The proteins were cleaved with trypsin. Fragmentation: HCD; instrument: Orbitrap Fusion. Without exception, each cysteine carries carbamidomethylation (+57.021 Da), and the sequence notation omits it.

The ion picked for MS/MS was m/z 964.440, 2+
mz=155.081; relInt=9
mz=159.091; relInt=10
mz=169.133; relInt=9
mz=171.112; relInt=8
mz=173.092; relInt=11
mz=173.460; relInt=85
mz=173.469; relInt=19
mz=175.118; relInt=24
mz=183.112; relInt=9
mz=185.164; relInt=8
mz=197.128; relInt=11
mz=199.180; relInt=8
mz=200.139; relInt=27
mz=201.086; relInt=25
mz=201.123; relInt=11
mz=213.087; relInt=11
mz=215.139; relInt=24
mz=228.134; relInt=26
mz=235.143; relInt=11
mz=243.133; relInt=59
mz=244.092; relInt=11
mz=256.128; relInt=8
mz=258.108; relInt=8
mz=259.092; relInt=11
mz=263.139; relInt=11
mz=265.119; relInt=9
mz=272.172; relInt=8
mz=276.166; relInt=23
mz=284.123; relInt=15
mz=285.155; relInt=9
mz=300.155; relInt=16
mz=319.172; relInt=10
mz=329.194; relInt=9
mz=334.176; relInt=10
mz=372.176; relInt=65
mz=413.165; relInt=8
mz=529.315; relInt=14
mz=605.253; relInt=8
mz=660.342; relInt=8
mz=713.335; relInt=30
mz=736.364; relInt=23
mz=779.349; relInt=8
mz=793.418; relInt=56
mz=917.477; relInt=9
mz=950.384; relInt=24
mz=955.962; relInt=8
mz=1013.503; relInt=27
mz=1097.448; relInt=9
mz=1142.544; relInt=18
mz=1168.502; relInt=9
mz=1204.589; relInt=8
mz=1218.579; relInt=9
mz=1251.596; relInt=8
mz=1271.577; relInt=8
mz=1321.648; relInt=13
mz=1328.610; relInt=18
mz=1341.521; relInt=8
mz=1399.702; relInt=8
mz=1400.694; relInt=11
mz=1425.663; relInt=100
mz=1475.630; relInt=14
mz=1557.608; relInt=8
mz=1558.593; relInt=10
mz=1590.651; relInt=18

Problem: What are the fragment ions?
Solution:
y1 175.12
y7 793.42
y9 1013.50
y10 1142.54
y11 1271.58
y12 1328.61
y13 1425.66
y13^2 713.34
b2 243.13
b3 372.18
a2 215.14
int(PGE) 284.12
int(PGEE) 413.17

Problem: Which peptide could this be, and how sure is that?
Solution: LEEMPGEEGYPAYLSSR
Confidence: probable, 90%
Next best: -

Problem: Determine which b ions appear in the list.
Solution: b2 and b3.